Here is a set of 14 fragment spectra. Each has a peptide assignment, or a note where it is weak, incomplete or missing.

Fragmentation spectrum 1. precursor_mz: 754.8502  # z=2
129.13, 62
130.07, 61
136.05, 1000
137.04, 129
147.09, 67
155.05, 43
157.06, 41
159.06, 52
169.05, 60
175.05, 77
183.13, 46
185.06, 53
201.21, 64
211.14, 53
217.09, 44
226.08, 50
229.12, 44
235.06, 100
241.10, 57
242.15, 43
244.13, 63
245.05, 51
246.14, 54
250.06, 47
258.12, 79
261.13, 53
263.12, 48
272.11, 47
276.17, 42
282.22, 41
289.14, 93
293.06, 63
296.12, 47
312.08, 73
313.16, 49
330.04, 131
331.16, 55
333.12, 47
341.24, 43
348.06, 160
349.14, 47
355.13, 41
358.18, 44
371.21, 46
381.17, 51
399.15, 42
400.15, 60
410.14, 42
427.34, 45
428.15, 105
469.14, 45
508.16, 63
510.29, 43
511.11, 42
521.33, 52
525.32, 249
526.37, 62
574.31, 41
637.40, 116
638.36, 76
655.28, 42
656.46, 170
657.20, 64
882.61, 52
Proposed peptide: VGS(ph)GDMLMLPPSPK
P(correct): 99%
Could also be: none found
Chemical formula: C62H106N15O22PS2
Calculated mass: 1507.6816 Da
Error: +2.8 ppm
Matched intensity: 19%
Source protein: Brefeldin A-inhibited guanine nucleotide-exchange protein 3 (Arfgef3, Q3UGY8)
Species: Mus musculus
Observed mass: 1507.686 Da
Matched peaks: 147.09 -> y1; 157.06 -> b2; 244.13 -> y2; 296.12 -> a3; 331.16 -> y3; 381.17 -> b4; 428.15 -> y4; 525.32 -> y5; 526.37 -> y5 13C; 638.36 -> y6; 656.46 -> y13-H3PO4²⁺

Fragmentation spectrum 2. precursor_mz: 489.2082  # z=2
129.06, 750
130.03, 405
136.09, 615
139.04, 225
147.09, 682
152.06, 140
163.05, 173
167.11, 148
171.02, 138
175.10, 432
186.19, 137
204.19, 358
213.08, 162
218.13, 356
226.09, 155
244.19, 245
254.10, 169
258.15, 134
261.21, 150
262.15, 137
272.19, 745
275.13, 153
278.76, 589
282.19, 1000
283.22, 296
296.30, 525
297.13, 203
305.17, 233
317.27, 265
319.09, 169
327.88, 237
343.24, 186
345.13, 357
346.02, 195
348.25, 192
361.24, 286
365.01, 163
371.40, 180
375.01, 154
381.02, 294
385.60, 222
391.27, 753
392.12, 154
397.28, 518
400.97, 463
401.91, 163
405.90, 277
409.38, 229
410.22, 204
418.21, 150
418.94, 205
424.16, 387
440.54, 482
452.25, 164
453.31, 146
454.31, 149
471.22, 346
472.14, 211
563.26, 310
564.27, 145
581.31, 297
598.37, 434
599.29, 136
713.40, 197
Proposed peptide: S(ph)PDSGHVAK
P(correct): 99%
Could also be: none found
Chemical formula: C37H61N12O17P
Calculated mass: 976.4015 Da
Error: +0.3 ppm
Matched intensity: 28%
Source protein: Axin-1 (Axin1, O35625)
Species: Mus musculus
Observed mass: 976.402 Da
Matched peaks: 129.06 -> y1-H2O; 147.09 -> y1; 167.11 -> b2-H3PO4; 218.13 -> y2; 282.19 -> b3-H3PO4 or b6-H3PO4²⁺; 317.27 -> y3; 405.90 -> y8²⁺; 440.54 -> p-H3PO4²⁺; 454.31 -> y4; 563.26 -> b6-H3PO4; 564.27 -> b6-H3PO4 13C; 598.37 -> y6; 599.29 -> y6 13C; 713.40 -> y7

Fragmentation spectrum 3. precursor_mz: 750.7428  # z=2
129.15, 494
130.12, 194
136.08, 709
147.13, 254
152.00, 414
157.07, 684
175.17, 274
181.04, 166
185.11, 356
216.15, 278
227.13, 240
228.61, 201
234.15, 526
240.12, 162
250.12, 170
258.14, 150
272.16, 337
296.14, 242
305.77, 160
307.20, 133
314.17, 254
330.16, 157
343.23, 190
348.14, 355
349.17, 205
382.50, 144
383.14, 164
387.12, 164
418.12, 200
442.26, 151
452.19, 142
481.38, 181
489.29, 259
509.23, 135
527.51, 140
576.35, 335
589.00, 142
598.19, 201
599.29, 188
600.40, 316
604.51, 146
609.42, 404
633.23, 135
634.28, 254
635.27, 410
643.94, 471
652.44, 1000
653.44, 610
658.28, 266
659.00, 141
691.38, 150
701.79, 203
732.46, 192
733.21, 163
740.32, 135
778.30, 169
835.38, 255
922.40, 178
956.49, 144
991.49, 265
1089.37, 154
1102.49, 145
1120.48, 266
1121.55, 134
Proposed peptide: SPES(ph)SGSDSAS(ph)DSK
P(correct): 75%
Could also be: SPES(ph)SGSDS(ph)ASDSK, 10%; SPESS(ph)GSDSAS(ph)DSK, 5%
The peaks do not settle the modification site.
Source protein: Protein FAM133B (Fam133b, Q9CVI2)
Species: Mus musculus
Observed mass: 1499.471 Da
Matched peaks (first sequence): 129.15 -> y1-H2O; 147.13 -> y1; 157.07 -> a2; 185.11 -> b2; 216.15 -> y2-H2O; 234.15 -> y2; 296.14 -> b3-H2O; 314.17 -> b3; 383.14 -> b4-H3PO4; 418.12 -> y4-H3PO4; 481.38 -> b4; 489.29 -> y5-H3PO4; 576.35 -> y6-H3PO4; 659.00 -> y12²⁺; 691.38 -> y7-H3PO4; 701.79 -> p-H3PO4²⁺; 778.30 -> y8-H3PO4; 835.38 -> y9-H3PO4; 922.40 -> y10-H3PO4; 1089.37 -> y11-H3PO4

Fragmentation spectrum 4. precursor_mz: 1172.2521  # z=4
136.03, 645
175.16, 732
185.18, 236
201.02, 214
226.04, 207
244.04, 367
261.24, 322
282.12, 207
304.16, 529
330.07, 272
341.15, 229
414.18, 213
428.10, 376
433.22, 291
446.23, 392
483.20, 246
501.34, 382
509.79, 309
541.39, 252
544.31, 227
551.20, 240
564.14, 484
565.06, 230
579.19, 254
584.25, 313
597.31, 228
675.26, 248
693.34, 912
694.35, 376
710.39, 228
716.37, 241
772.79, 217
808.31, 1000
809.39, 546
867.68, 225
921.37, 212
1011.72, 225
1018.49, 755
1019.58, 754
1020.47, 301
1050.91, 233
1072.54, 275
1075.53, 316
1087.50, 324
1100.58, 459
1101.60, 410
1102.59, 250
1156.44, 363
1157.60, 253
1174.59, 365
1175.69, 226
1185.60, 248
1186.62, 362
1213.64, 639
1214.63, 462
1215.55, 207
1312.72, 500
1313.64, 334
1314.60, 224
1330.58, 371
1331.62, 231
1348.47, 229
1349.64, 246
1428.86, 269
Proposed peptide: no peptide assigned
Observed mass: 4684.979 Da

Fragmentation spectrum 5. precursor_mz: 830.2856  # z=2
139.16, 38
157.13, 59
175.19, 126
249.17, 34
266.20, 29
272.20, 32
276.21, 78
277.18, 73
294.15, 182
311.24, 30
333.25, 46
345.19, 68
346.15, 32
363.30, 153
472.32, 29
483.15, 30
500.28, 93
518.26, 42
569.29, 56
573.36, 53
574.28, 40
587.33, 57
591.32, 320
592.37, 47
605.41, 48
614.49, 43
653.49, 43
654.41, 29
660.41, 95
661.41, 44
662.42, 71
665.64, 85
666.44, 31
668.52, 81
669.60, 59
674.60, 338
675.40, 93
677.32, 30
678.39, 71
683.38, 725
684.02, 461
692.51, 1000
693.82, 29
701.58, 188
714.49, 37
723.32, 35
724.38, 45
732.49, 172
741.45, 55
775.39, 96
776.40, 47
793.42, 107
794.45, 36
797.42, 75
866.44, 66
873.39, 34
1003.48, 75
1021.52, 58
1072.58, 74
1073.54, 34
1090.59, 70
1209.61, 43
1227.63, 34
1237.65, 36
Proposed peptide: no peptide assigned
Observed mass: 1658.557 Da

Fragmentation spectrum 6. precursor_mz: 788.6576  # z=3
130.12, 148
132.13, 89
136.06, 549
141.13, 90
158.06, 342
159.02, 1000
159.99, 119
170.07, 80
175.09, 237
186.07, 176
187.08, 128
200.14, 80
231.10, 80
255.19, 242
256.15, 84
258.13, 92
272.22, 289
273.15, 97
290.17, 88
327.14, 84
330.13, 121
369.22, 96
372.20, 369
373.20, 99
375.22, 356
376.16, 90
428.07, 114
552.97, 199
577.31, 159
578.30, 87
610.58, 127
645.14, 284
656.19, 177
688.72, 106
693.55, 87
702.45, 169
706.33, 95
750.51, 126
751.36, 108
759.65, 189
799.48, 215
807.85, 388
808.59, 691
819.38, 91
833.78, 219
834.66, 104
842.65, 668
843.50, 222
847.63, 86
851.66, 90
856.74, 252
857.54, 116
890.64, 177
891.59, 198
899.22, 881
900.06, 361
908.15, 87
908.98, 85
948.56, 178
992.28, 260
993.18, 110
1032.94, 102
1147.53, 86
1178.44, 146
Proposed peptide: NAWLS(ph)PNDS(ph)DRELESDLSR
P(correct): 99%
Could also be: none found
Chemical formula: C91H144N28O42P2
Calculated mass: 2362.9468 Da
Error: +1.8 ppm
Matched intensity: 37%
Source protein: Protein unc-13 homolog C (Unc13c, Q8K0T7)
Species: Mus musculus
Observed mass: 2362.951 Da
Matched peaks: 158.06 -> a2; 159.02 -> imm(W); 175.09 -> y1; 186.07 -> b2; 372.20 -> b3; 373.20 -> b3 13C; 375.22 -> y3; 376.16 -> y3 13C; 552.97 -> y9²⁺; 577.31 -> y5; 610.58 -> y10²⁺; 702.45 -> y12-H3PO4²⁺; 706.33 -> y6; 808.59 -> y13²⁺; 819.38 -> y7; 856.74 -> y14²⁺; 891.59 -> y15-H3PO4²⁺; 948.56 -> y8

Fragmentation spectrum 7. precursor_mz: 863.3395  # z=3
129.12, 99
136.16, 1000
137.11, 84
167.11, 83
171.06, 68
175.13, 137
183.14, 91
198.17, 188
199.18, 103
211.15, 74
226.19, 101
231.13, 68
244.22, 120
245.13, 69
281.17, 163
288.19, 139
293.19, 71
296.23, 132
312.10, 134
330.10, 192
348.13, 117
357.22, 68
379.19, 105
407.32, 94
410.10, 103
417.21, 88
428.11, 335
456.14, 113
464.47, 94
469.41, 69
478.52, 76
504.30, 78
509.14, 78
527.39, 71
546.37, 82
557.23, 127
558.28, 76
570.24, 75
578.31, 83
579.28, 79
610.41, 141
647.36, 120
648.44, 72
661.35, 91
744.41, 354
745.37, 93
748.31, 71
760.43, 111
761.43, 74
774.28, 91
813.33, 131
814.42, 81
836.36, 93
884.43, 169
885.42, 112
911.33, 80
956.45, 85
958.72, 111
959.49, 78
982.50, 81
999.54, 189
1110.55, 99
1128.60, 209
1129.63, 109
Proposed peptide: S(ph)KT(ph)PPSNLS(ph)PIEDAS(ph)PTEELR
P(correct): 80%
Could also be: S(ph)KT(ph)PPS(ph)NLSPIEDAS(ph)PTEELR, 15%
The peaks do not settle the modification site.
Source protein: Protein bassoon (Bsn, O88737)
Species: Mus musculus
Observed mass: 2586.997 Da
Matched peaks (first sequence): 175.13 -> y1; 198.17 -> b2-H3PO4; 288.19 -> y2; 296.23 -> b2; 379.19 -> b3-H3PO4; 407.32 -> y7-H3PO4²⁺; 417.21 -> y3; 546.37 -> y4; 557.23 -> b4-NH3; 647.36 -> y5; 661.35 -> y11-H2O²⁺; 744.41 -> y6; 745.37 -> y6 13C; 774.28 -> b7-H3PO4; 813.33 -> y7-H3PO4; 814.42 -> y7-H3PO4 13C; 884.43 -> y8-H3PO4; 885.42 -> y8-H3PO4 13C; 911.33 -> y7; 982.50 -> y8; 999.54 -> y9-H3PO4 or y17-NH3²⁺

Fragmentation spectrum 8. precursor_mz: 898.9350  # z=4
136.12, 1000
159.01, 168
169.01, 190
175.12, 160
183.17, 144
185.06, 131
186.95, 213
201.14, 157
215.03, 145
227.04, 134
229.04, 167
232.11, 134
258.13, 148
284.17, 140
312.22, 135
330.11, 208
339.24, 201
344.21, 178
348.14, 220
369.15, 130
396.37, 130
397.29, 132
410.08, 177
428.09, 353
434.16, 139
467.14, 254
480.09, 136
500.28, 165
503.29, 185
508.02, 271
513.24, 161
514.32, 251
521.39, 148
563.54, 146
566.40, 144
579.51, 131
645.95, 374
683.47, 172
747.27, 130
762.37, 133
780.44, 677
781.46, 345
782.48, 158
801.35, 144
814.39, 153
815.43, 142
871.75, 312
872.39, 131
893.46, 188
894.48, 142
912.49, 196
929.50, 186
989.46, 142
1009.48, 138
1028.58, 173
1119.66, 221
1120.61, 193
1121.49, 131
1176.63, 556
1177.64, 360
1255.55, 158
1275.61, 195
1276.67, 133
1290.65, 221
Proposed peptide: unknown
Observed mass: 3591.711 Da

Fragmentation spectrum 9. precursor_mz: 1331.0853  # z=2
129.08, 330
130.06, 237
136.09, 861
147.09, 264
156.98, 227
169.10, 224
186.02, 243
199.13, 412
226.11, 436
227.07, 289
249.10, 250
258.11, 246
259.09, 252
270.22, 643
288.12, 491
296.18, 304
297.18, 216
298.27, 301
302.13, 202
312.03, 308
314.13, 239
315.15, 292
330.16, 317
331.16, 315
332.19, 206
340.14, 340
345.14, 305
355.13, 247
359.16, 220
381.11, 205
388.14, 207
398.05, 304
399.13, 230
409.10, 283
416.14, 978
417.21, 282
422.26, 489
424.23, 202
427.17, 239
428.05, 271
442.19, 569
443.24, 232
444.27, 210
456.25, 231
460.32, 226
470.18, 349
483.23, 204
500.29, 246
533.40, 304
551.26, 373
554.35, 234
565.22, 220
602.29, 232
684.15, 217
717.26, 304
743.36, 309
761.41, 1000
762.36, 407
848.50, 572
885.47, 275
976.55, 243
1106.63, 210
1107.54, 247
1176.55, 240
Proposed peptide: unassigned
Observed mass: 2660.156 Da

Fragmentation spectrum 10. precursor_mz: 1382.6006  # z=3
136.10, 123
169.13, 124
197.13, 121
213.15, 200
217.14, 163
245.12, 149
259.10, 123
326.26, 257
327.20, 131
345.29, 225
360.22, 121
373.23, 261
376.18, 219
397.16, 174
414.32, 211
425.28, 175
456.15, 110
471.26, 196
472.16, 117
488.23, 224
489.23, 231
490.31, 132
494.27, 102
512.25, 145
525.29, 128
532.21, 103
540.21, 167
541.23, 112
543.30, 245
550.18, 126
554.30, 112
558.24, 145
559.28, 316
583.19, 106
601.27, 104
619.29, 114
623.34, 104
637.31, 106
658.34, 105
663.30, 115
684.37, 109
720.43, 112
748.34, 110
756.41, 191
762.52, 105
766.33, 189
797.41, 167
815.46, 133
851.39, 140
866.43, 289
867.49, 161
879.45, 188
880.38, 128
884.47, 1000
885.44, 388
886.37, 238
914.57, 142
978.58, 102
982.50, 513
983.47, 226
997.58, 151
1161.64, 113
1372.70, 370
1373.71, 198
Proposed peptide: unassigned
Observed mass: 4144.780 Da

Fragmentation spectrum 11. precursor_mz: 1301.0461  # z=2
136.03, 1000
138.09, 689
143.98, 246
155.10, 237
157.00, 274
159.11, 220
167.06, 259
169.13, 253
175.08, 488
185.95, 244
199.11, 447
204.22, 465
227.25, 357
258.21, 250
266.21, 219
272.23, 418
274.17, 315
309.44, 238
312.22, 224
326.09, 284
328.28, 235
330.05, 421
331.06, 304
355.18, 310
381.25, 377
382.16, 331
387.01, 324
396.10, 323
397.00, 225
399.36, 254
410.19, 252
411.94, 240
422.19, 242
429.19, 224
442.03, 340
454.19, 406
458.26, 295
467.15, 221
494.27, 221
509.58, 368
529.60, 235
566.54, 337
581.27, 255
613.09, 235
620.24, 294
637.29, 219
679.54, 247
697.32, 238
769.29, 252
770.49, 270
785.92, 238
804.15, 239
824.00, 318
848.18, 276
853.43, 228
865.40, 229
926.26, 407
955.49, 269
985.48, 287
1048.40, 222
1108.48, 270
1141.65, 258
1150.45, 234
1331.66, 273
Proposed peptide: no reliable match
Observed mass: 2600.078 Da

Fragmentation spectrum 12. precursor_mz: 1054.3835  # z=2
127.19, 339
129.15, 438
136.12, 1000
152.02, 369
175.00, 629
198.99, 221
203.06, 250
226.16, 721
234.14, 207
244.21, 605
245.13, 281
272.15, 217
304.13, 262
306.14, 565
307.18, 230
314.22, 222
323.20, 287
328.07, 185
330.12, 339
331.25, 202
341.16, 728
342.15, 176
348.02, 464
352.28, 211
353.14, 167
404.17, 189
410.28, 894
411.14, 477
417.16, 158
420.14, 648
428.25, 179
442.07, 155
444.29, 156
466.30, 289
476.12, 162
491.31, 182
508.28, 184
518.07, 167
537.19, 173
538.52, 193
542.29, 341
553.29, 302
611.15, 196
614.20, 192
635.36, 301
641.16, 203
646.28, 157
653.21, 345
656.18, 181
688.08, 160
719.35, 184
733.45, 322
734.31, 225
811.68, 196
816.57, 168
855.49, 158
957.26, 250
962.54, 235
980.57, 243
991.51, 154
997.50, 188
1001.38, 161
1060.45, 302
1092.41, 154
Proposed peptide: no peptide assigned
Observed mass: 2106.752 Da

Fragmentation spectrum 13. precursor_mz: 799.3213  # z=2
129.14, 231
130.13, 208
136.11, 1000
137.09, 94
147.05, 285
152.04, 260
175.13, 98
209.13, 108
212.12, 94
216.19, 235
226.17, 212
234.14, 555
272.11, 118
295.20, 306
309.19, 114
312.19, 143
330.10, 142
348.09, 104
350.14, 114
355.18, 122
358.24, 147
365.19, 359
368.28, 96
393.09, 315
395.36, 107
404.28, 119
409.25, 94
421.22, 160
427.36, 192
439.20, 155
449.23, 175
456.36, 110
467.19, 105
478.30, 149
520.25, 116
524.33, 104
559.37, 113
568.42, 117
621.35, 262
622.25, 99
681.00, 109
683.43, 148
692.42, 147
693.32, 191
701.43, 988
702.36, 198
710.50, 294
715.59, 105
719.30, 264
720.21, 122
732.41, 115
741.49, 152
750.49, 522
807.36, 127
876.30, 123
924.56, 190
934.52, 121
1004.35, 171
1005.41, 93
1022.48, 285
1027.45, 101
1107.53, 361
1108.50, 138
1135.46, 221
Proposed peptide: S(ph)RS(ph)PSTESQLMSK
P(correct): 95%
Could also be: none found
Chemical formula: C57H102N18O29P2S
Calculated mass: 1596.6256 Da
Error: +1.5 ppm
Matched intensity: 32%
Source protein: Beta-adducin (Add2, Q9QYB8)
Species: Mus musculus
Observed mass: 1596.628 Da
Matched peaks: 129.14 -> y1-H2O; 147.05 -> y1; 226.17 -> b2-H3PO4; 234.14 -> y2; 365.19 -> y3; 393.09 -> b3-H3PO4; 404.28 -> b7-H3PO4²⁺; 478.30 -> y4; 568.42 -> b10-H3PO4²⁺; 693.32 -> y6; 750.49 -> p-H3PO4²⁺; 807.36 -> b7-H3PO4; 1022.48 -> b9-H3PO4; 1107.53 -> y10; 1108.50 -> y10 13C; 1135.46 -> b10-H3PO4

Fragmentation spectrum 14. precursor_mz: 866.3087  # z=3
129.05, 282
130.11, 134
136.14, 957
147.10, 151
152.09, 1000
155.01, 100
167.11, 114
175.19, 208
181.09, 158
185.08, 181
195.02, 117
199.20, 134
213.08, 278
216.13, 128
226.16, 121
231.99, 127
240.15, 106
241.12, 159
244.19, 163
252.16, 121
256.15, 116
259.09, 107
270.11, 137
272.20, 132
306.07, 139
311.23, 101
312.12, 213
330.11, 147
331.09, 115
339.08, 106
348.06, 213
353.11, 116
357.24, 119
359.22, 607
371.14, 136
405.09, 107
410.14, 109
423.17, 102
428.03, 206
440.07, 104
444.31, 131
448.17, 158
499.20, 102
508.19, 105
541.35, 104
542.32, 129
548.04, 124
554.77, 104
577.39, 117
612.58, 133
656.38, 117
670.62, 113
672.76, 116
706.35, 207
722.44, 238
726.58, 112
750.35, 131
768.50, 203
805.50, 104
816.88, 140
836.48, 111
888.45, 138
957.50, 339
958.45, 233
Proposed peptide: unidentified
Observed mass: 2595.904 Da

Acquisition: Sample from Mus musculus. Mass spectrometer: Orbitrap Fusion Lumos. Fragments were measured at unit resolution, so match them within 0.5 m/z.